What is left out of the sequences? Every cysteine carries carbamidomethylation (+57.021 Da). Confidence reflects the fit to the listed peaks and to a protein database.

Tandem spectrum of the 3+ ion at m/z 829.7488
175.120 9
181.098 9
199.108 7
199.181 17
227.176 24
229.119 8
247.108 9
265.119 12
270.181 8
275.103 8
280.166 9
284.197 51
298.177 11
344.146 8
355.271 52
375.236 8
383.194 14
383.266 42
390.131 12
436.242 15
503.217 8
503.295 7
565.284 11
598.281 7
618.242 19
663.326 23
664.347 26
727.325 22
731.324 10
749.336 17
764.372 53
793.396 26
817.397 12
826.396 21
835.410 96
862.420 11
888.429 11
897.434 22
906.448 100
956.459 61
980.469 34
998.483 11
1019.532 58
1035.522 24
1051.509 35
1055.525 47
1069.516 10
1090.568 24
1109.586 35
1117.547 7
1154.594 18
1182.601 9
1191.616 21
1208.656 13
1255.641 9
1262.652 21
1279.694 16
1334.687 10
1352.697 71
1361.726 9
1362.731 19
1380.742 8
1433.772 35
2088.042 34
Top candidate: EYDLDLITTAPTVVYEVETTSK
Certainty: 0.99
Competing matches: -
PTMs: none | Formula: C111H175N23O41 | Calculated mass: 2486.2316 Da | Share of listed intensity explained: 29% | Bond coverage: 11 of 21 | Taxon: Enterobacter cloacae | Stretches of unproven order: E1-L6, T8-A10, T19-K22
Peak annotations:
m/z 265.12: a2
m/z 275.10: b2-H2O
m/z 280.17: PTV-H2O internal
m/z 298.18: PTV internal
m/z 344.15: DLD internal
m/z 390.13: b3-H2O
m/z 436.24: y4
m/z 503.22: b4-H2O
m/z 565.28: y5
m/z 618.24: b5-H2O
m/z 664.35: y6
m/z 731.32: b6-H2O
m/z 749.34: b6
m/z 793.40: y7
m/z 862.42: b7
m/z 956.46: y8
m/z 1055.53: y9
m/z 1117.55: b10-H2O
m/z 1154.59: y10
m/z 1255.64: y11
m/z 1334.69: y12-H2O
m/z 1352.70: y12

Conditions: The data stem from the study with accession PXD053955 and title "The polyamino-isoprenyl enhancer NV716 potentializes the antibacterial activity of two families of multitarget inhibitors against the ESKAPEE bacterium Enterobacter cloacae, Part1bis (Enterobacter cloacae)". Derived from Enterobacter cloacae. Experimental condition: strain: ATCC 23355; material: cell lysate; extract: streptavidin enrichment of click-labelled proteins. Proteolysis: trypsin. Instrument: Q Exactive Plus. Multiply charged fragments may be listed at their singly charged m/z, since the data were charge-deconvoluted.